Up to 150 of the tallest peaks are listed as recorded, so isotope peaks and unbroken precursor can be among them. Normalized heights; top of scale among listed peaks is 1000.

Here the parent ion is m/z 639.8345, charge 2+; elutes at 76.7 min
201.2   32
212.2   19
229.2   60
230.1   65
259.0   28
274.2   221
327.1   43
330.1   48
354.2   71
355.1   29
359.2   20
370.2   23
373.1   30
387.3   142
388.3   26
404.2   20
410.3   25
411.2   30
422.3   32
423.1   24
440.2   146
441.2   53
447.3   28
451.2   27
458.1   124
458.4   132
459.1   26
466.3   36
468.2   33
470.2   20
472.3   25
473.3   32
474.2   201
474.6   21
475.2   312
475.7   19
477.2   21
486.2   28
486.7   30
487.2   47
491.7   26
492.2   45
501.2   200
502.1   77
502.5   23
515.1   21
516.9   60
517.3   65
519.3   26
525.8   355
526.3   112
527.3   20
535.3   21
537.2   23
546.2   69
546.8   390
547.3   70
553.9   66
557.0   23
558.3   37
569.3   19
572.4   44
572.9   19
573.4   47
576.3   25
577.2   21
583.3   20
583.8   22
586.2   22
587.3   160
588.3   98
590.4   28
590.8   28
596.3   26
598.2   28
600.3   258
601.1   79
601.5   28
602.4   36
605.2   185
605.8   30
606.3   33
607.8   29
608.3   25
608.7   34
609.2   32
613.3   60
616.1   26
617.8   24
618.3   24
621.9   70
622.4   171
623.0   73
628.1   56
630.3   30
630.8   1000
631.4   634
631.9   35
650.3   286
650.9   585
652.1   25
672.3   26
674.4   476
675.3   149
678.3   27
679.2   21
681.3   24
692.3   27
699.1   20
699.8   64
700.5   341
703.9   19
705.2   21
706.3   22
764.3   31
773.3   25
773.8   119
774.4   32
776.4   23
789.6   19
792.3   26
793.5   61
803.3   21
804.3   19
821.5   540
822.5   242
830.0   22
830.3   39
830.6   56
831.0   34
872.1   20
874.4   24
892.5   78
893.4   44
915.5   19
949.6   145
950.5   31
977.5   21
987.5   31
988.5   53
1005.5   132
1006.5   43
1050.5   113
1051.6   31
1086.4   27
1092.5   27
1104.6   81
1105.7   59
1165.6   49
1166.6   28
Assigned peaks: a2 = 201.2; b2 = 229.2; y2 = 274.2; b3 = 330.1; y3 = 387.3; y3 M+1 = 388.3; b4-H2O = 440.2; y4 or b4 = 458.4; y8^2 = 475.2; y9^2 = 525.8; y5 = 587.3; b5 = 605.2; precursor-H2O^2 = 630.8; y6 = 674.4; b6 = 692.3; y7 = 821.5; y7 M+1 = 822.5; b8-H2O = 874.4; y8 = 949.6; y8 M+1 = 950.5; b9-H2O = 987.5; b9-NH3 = 988.5; b9 = 1005.5; b9 M+1 = 1006.5; y9 = 1050.5; y9 M+1 = 1051.6; b10 = 1104.6; b10 M+1 = 1105.7; y10 = 1165.6; y10 M+1 = 1166.6
Hits: {"IDTQFSEAIVR": "99%"}
PTMs: none; Monoisotopic mass: 1277.6616 Da; Mass error: -5.6 ppm; Matched intensity: 40%; Protein's organism: Prymnesium parvum; Observed mass: 1277.654 Da; Residues the ladder does not order: E7-A8

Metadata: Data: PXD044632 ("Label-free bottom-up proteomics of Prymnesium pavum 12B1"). Derived from Prymnesium parvum. Conditions of this sample: strain: 12B1; material: lyophilized cell pellet; extract: tryptic peptides (urea/SDS lysate). Proteolytic enzyme: trypsin. Setup: Orbitrap Fusion, CID. Fragment tolerance: 0.5 m/z.